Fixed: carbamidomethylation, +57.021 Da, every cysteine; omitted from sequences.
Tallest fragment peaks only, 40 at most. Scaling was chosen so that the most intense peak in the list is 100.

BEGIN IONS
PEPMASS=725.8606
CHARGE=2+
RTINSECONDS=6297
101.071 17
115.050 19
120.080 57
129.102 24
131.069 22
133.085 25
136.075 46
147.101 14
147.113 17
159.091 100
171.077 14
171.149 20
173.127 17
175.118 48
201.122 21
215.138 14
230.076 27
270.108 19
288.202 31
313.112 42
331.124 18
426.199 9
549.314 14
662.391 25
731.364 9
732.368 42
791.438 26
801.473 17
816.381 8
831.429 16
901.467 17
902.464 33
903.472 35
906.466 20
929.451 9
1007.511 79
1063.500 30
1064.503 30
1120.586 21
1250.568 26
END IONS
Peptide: [Carbamyl]-ADTLTDEINFLR
Match confidence: 85%
Close rivals: none close
Elemental formula: C62H99N17O23 | Calculated monoisotopic mass: 1449.7100 Da | Precursor mass error: -2.3 ppm | Explained intensity: 42% | Bonds covered: 10 of 11 | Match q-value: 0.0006
Matched peaks: {"b1": 115.050, "imm. F": 120.080, "y1": 175.118, "internal-TL": 215.138, "b2": 230.076, "y2": 288.202, "b3-H2O": 313.112, "b3": 331.124, "b4-H2O": 426.199, "y4": 549.314, "y5": 662.391, "y6": 791.438, "y7": 906.466, "y8": 1007.511, "y9": 1120.586}

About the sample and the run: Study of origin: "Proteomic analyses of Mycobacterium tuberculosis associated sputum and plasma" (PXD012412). Species in the dataset: Mycobacterium tuberculosis and Homo sapiens. Sample conditions: extract: FASP tryptic digest. Enzyme used for proteolysis: trypsin. Fragment spectra were generated by HCD and measured on Q Exactive.